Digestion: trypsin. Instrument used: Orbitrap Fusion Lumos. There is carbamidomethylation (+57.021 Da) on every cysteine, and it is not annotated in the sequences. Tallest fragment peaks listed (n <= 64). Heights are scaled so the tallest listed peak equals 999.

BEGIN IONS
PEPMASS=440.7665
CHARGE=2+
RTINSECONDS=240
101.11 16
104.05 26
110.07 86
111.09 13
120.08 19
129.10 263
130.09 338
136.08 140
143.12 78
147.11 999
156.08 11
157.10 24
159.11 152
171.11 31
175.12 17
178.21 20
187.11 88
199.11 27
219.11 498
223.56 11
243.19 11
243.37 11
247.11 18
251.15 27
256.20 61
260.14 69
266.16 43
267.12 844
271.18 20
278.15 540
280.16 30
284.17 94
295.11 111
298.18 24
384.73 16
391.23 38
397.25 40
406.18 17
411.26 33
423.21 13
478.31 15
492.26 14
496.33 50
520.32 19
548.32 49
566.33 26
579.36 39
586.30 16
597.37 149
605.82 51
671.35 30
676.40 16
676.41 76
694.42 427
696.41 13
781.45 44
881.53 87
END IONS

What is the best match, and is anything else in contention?
VSPTVLHK
Confidence: 99%

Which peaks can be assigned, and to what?
y1+: 147.11
y2+: 284.17
y3+: 397.25
y4+: 496.33
y5+: 597.37
y6+: 694.42
y7+: 781.45
y7++: 391.23
b2+: 187.11
y1-H2O+: 129.10
y1-NH3+: 130.09
y2-H2O+: 266.16
y4-H2O+: 478.31
y5-H2O+: 579.36
y6-H2O+: 676.41
a2+: 159.11
internal-PT-CO: 171.11
internal-PT: 199.11
internal-LH: 251.15
internal-PTV-H2O: 280.16
internal-PTV: 298.18
internal-PTVL: 411.26
internal-PTVLH: 548.32
imm(K): 101.11
imm(H): 110.07